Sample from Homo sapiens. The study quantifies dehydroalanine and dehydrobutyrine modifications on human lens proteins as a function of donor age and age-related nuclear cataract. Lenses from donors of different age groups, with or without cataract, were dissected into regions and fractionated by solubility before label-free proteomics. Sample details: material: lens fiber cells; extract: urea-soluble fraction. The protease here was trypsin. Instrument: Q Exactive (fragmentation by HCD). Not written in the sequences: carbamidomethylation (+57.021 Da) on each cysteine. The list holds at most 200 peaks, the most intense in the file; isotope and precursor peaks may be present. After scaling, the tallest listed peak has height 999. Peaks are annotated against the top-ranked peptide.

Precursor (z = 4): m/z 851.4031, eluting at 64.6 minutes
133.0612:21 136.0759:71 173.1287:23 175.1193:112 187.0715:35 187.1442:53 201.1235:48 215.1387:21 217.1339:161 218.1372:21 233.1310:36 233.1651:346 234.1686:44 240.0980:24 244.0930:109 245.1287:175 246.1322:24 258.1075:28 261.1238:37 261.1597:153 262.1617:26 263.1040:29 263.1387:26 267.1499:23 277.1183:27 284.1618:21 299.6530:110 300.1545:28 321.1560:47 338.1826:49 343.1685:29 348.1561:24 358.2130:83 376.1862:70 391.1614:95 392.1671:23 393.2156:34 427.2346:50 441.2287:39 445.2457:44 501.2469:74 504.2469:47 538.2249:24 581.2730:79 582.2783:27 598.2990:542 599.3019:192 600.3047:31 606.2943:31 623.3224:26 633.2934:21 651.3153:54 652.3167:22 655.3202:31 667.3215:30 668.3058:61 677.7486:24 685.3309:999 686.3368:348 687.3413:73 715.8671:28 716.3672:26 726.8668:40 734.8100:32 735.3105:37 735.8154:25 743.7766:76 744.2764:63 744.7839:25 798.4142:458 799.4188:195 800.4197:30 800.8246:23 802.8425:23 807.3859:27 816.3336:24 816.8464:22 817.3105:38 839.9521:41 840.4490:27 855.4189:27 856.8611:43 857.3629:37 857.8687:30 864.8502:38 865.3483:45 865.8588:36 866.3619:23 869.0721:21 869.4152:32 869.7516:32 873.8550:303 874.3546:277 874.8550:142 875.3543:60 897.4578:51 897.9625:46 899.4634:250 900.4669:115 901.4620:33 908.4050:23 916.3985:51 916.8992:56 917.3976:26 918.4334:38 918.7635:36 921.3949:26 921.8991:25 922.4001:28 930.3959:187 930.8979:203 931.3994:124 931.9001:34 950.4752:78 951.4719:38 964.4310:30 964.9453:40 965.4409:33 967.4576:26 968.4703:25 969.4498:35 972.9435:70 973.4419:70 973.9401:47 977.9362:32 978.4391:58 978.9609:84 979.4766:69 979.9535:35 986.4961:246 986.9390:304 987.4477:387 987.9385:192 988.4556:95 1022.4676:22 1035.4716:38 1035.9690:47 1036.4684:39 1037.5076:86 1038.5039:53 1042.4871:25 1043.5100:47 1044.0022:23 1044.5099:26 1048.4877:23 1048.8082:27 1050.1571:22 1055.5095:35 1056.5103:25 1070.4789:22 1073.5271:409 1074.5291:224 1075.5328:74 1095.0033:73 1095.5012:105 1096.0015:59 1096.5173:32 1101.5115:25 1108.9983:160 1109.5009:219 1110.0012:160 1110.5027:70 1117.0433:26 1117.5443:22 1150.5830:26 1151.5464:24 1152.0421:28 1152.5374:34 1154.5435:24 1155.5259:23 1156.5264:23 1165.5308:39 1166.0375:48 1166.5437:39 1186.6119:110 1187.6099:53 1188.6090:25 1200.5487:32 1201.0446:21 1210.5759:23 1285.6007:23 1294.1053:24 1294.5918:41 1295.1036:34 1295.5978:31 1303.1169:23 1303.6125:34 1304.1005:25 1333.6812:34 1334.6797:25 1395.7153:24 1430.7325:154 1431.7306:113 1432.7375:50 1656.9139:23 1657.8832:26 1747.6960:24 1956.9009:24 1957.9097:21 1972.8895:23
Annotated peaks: 175.1193 -> y1, 338.1826 -> y2, 501.2469 -> y3, 598.2990 -> y4, 299.6530 -> y4^2, 685.3309 -> y5, 343.1685 -> y5^2, 798.4142 -> y6, 899.4634 -> y7, 986.4961 -> y8, 1073.5271 -> y9, 1186.6119 -> y10, 1333.6812 -> y11, 1430.7325 -> y12, 715.8671 -> y12^2, 1656.9139 -> y14, 1303.1169 -> y22^2, 261.1597 -> b2, 376.1862 -> b3, 504.2469 -> b4, 651.3153 -> b5, 1154.5435 -> b10, 321.1560 -> y2-NH3, 581.2730 -> y4-NH3, 667.3215 -> y5-H2O, 668.3058 -> y5-NH3, 441.2287 -> y7-H2O^2, 1055.5095 -> y9-H2O, 1042.4871 -> y17-H2O^2, 1294.1053 -> y22-H2O^2, 233.1651 -> a2, 623.3224 -> a5, 173.1287 -> internal-LS-CO, 187.0715 -> internal-GE, 187.1442 -> internal-TI-CO, 201.1235 -> internal-LS, 215.1387 -> internal-TI, 217.1339 -> internal-PF-CO, 233.1310 -> internal-PY-CO, 244.0930 -> internal-DQ, 245.1287 -> internal-PF, 261.1238 -> internal-PY, 263.1040 -> internal-FD, 300.1545 -> internal-EGL, 348.1561 -> internal-SPY, 358.2130 -> internal-LPF, 391.1614 -> internal-FDQ, 445.2457 -> internal-PFLS, 136.0759 -> immonium Y, 218.1372 -> internal-PF-CO+i, 234.1686 -> a2+i, 246.1322 -> internal-PF+i, 262.1617 -> b2+i, 392.1671 -> internal-FDQ+i, 582.2783 -> y4-NH3+i, 599.3019 -> y4+i, 600.3047 -> y4+2i, 652.3167 -> b5+i, 686.3368 -> y5+i, 687.3413 -> y5+2i, 716.3672 -> y12^2+i, 799.4188 -> y6+i, 800.4197 -> y6+2i, 900.4669 -> y7+i, 1056.5103 -> y9-H2O+i, 1074.5291 -> y9+i, 1075.5328 -> y9+2i, 1187.6099 -> y10+i, 1188.6090 -> y10+2i, 1303.6125 -> y22^2+i, 1334.6797 -> y11+i, 1431.7306 -> y12+i, 1432.7375 -> y12+2i
Candidates, best first:
  LFDQFFGEGLFEYDLLPFLSSTISPYYR + a calcium ion in place of two protons (+37.947 Da) (site open) (prob. 90%)
Neutral mass: 3401.583 Da